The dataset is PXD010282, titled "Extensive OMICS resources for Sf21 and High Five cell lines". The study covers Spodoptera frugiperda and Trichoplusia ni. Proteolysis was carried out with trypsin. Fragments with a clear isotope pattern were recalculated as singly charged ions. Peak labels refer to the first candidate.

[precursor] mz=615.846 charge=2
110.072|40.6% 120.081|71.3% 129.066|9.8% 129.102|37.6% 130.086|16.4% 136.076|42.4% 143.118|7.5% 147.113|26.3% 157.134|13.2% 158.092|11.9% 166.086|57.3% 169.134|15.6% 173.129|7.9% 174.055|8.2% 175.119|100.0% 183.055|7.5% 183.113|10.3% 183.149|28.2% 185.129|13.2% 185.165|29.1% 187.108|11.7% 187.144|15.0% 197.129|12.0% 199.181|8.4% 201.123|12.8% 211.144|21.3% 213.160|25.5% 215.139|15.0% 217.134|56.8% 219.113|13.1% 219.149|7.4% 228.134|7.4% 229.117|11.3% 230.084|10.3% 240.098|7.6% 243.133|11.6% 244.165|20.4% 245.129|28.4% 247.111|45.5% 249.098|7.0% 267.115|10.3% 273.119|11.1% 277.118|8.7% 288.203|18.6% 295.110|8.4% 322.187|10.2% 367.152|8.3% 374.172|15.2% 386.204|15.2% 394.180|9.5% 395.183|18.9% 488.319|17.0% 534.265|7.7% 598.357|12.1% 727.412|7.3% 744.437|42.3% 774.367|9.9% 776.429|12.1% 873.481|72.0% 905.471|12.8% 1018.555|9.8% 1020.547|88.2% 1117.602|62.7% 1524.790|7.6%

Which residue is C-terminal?
R, that is, arginine.

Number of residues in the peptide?
10 amino acid residues.

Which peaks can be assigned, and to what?
175.12 y1, 288.20 y2, 488.32 y4, 744.44 y6, 873.48 y7, 1020.55 y8, 1117.60 y9, 211.14 b2, 158.09 y1-NH3, 727.41 y6-NH3, 183.15 a2, 374.17 int(PFE), 120.08 F immonium

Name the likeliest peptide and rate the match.
LPFEQQTVLR
Reliability: firm, 99%

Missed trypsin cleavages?
Missed cleavages: none.

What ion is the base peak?
Assignment for m/z 175.119: y1, i.e. the last residue (R), charge 1+.